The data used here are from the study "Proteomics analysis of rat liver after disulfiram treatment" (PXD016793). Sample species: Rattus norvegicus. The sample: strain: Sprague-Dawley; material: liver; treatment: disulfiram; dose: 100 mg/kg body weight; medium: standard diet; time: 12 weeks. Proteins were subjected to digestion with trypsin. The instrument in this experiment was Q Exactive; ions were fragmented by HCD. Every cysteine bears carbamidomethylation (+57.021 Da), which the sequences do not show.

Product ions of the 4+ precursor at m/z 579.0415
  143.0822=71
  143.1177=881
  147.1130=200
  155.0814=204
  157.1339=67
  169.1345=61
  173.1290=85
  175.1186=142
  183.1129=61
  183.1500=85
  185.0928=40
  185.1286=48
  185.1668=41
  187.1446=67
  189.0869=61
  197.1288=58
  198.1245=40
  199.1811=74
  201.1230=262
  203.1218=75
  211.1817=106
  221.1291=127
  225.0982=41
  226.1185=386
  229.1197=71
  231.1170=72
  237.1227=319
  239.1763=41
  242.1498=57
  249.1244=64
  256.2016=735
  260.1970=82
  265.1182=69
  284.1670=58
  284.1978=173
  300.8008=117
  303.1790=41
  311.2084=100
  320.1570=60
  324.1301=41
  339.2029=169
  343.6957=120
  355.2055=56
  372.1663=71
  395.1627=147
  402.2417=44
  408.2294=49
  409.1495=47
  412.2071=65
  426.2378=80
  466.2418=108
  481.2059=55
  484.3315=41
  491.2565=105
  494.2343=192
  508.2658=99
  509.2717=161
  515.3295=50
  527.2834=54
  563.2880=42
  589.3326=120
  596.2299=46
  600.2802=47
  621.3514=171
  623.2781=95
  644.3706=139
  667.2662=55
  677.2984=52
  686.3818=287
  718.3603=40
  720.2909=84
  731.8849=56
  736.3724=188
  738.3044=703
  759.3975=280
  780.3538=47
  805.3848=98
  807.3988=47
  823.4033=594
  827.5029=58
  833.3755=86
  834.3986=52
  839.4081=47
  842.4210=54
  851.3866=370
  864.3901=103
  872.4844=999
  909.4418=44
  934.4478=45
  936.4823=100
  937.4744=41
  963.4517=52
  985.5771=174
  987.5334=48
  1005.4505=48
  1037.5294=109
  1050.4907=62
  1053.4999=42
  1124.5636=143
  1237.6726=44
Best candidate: AADHVEDLPGALSTLSDLH(+15.99)AHK
Confidence in the match: strong
Modified residues: oxidation on H19 | Formula: C99H157N29O35 | Precursor mass error: -1.2 ppm | Share of listed intensity explained: 36% | Cleavages seen: 18 of 21 | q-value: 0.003 | Precursor neutral mass: 2312.137 Da
Peak labels: 738.3044 is b7 | 823.4033 is y7 | 226.1185 is PGA internal | 851.3866 is b8 | 147.1130 is y1 | 494.2343 is b5 | 736.3724 is y6 | 621.3514 is y5 | 339.2029 is LPGA internal | 395.1627 is b4 | 1124.5636 is y10 | 1037.5294 is y9 | 466.2418 is a5 | 936.4823 is y8 | 508.2658 is y4 | 805.3848 is y7-H2O | 623.2781 is b6 | 833.3755 is b8-H2O | 720.2909 is b7-H2O | 143.0822 is b2 | 412.2071 is y7++ | 284.1670 is y2 | 242.1498 is GAL internal | 731.8849 is y14++ | 355.2055 is y3 | 481.2059 is DHVE internal | 527.2834 is PGALST internal | 1005.4505 is b10 | 1237.6726 is y11 | 324.1301 is ADH internal | 718.3603 is y6-H2O